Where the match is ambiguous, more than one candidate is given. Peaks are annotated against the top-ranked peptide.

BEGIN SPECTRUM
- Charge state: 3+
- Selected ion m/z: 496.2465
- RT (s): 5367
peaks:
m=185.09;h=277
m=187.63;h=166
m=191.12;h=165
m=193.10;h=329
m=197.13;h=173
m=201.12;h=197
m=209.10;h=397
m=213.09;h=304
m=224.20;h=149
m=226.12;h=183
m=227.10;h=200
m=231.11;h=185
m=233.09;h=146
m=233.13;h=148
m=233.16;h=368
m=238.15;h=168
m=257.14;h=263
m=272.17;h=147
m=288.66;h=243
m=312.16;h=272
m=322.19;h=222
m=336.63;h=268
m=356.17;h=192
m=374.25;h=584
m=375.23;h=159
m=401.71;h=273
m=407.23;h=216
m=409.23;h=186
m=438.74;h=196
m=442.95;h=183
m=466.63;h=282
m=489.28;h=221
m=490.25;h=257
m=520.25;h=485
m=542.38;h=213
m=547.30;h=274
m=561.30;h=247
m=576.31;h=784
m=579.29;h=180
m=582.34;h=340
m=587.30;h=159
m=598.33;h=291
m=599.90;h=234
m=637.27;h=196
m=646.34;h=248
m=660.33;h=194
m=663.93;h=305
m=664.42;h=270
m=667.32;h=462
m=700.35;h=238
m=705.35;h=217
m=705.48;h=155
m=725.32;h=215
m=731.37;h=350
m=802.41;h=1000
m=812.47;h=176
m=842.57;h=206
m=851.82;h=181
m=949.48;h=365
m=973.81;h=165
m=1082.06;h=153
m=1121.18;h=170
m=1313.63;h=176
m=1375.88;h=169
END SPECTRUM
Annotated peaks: 802.41 y(7), 576.31 y(5), 374.25 y(3), 520.25 b(5)-H2O, 667.32 b(6)-H2O, 949.48 y(8), 401.71 y(7)^2+, 312.16 b(3)-H2O, 490.25 prec-H2O^3+, 288.66 y(5)^2+, 322.19 internal-IAH, 489.28 y(4), 705.35 y(6), 356.17 internal-AHF, 579.29 y(10)^2+, 187.63 y(3)^2+
Proposed peptides:
- ESIAHFPESDAKR [very high, 99%]
PTMs: none; Calculated monoisotopic mass: 1485.7212 Da; Mass error: -2.4 ppm; Intensity explained: 36%; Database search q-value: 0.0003; Termini: one end was not made by the enzyme; Order not shown by the fragments: E1-I3, A4-H5, A11-R13

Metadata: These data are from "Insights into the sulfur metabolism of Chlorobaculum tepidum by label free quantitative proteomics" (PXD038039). The origin of the sample is Chlorobaculum tepidum TLS. Label-free proteomics of the green sulfur bacterium Chlorobaculum tepidum at different metabolic states: sulfur production (10 h), start (20 h) and end (40 h) of sulfur consumption after incubation. Whole cell lysates and purified extracellular sulfur globules were analysed. Sample details: material: whole cell lysate; time: 40 hours post incubation. The enzyme used for digestion was trypsin. Fragmentation | HCD.